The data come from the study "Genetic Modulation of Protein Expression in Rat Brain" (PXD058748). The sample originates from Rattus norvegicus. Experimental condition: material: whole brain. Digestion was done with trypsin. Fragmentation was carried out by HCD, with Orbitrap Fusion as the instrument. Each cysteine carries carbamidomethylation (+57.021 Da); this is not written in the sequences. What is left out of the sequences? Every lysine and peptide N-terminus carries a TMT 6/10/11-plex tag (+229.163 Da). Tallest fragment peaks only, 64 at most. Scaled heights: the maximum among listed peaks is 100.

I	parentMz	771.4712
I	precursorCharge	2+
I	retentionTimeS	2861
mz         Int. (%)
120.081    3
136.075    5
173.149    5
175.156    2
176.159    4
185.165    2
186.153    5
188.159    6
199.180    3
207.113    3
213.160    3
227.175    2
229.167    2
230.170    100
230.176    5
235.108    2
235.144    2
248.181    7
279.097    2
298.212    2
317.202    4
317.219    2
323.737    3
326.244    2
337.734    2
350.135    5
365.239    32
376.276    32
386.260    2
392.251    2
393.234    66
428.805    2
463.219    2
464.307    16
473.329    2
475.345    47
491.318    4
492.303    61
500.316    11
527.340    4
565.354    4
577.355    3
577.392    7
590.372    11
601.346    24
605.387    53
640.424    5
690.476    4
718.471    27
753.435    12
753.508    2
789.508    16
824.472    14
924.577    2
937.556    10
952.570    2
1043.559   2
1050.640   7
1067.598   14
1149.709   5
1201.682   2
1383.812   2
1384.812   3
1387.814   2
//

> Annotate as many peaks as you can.
376.276: y1, 475.345: y2, 590.372: y3, 753.435: y4, 824.472: y5, 937.556: y6, 1050.640: y7, 1149.709: y8, 393.234: b1, 492.303: b2, 605.387: b3, 718.471: b4, 789.508: b5, 952.570: b6, 1067.598: b7, 365.239: a1, 464.307: a2, 577.392: a3, 690.476: a4, 924.577: a6, 185.165: VL-CO internal, 199.180: LL-CO internal, 207.113: AY-CO internal, 213.160: VL internal, 227.175: LL internal, 235.108: AY internal, 279.097: YD internal, 298.212: LLA internal, 326.244: VLL internal, 350.135: AYD internal, 463.219: LAYD internal, 136.075: Imm-Y, 230.170: whole tag

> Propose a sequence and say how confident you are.
YVLLAYDVK (confidence 99%)

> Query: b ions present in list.
b1, b2, b3, b4, b5, b6 and b7.

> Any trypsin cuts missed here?
None were missed.